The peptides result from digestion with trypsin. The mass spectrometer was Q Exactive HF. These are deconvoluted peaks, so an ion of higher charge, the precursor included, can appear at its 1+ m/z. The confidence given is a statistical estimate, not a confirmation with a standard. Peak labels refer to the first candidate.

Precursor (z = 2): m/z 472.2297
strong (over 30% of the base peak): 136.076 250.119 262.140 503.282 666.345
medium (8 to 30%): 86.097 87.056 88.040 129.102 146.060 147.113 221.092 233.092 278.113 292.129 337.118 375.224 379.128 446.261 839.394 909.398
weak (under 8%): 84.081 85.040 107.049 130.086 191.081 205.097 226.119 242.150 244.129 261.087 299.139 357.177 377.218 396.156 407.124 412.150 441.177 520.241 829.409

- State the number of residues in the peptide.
  Its length is 8 residues.

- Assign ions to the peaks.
  y1 = 147.113, y2 = 262.140, y3 = 375.224, y4 = 446.261, y5 = 503.282, y6 = 666.345, y7 = 829.409, b2 = 278.113, b3 = 441.177, y1-H2O = 129.102, y1-NH3 = 130.086, y2-H2O = 244.129, b2-NH3 = 261.087, a1 = 87.056, a2 = 250.119, internal YG = 221.092, internal GAI = 242.150, internal YGA = 292.129, internal GAID = 357.177, Imm-K-NH3 = 84.081, Imm-L/I = 86.097, Imm-D = 88.040, Imm-Y = 136.076

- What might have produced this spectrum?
  NYYGAIDK (confidence 0.99)

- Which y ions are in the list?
  y1, y2, y3, y4, y5, y6 and y7.

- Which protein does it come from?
  Uncharacterized protein (NVIE_028080, A0A060HKP0), residues 212 to 219.